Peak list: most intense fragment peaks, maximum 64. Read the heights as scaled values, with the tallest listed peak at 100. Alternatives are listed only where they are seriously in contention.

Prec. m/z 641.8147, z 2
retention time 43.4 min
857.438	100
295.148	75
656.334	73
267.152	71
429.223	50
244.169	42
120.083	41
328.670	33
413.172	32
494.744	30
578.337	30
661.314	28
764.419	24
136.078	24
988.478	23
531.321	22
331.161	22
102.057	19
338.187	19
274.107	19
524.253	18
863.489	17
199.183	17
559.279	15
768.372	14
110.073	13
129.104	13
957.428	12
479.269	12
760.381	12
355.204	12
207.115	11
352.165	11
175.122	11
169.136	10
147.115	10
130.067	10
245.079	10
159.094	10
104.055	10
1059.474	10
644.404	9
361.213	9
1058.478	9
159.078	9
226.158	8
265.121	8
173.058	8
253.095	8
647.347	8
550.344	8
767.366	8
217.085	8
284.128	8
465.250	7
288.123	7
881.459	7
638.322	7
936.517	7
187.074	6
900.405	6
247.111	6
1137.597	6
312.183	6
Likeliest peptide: FFMPVHGEYR (confidence 0.99)
Modified residues: none | Formula: C61H83N15O14S | Monoisotopic mass: 1281.5965 Da | Precursor mass error: +14.3 ppm | Matched intensity: 49% | Cleavages seen: 7 of 9
Peak identities: y1 at 175.122 | y2 at 338.187 | y4 at 524.253 | y5 at 661.314 | y5++ at 331.161 | y6 at 760.381 | y7 at 857.438 | y7++ at 429.223 | y8 at 988.478 | y8++ at 494.744 | b2 at 295.148 | y9-H2O++ at 559.279 | a2 at 267.152 | internal GE-CO at 159.078 | internal GE at 187.074 | immonium E at 102.057 | immonium M at 104.055 | immonium H at 110.073 | immonium F at 120.083 | immonium Y at 136.078

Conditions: For digestion, trypsin was used. The spectra come from Q Exactive HF-X, and fragmentation was by HCD.